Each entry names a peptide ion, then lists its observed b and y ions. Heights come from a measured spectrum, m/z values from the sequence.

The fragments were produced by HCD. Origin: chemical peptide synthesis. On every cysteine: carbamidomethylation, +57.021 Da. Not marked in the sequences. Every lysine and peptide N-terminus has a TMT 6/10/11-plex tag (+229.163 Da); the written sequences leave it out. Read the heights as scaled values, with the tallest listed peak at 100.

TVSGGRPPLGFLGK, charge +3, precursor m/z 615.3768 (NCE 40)
331.218:64 [b1+]
376.276:39 [y1+]
394.235:46 [b6++]
430.286:45 [b2+]
433.297:100 [y2+]
442.761:2 [b7++]
480.808:10 [y7++]
491.288:1 [b8++]
517.318:36 [b3+]
529.334:73 [y8++]
546.381:63 [y3+]
547.830:2 [b9++]
574.340:24 [b4+]
576.340:7 [b10++]
607.385:2 [y9++]
631.361:35 [b5+]
649.875:13 [b11++]
664.406:12 [y11++]
693.450:28 [y4+]
706.417:8 [b12++]
707.922:33 [y12++]
734.927:6 [b13++]
750.471:98 [y5+]
757.456:40 [y13++]
787.462:13 [b6+]
863.555:27 [y6+]
884.515:4 [b7+]
960.608:47 [y7+]
1057.661:88 [y8+]
1151.673:2 [b10+]
1298.742:4 [b11+]
1327.805:2 [y11+]
1411.826:1 [b12+]
1414.837:4 [y12+]
1468.847:2 [b13+]

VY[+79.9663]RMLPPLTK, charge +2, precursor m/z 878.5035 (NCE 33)
329.239:5 [b1+]
376.276:29 [y1+]
477.323:21 [y2+]
572.268:2 [b2+]
590.407:3 [y3+]
592.873:1 [y8++]
640.345:1 [b8++]
687.460:14 [y4+]
690.869:1 [b9++]
714.388:3 [y9++]
728.369:7 [b3+]
784.513:100 [y5+]
859.410:10 [b4+]
897.597:9 [y6+]
972.494:56 [b5+]
1028.638:3 [y7+]
1069.547:4 [b6+]
1279.684:5 [b8+]
1380.731:2 [b9+]

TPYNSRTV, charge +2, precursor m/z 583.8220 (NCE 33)
118.086:2 [y1+]
219.134:19 [y2+]
331.218:100 [b1+]
418.717:6 [y7++]
462.267:4 [y4+]
474.759:53 [b6++]
525.282:19 [b7++]
576.310:6 [y5+]
591.334:15 [b3+]
705.377:13 [b4+]
739.373:4 [y6+]
792.409:8 [b5+]
836.426:85 [y7+]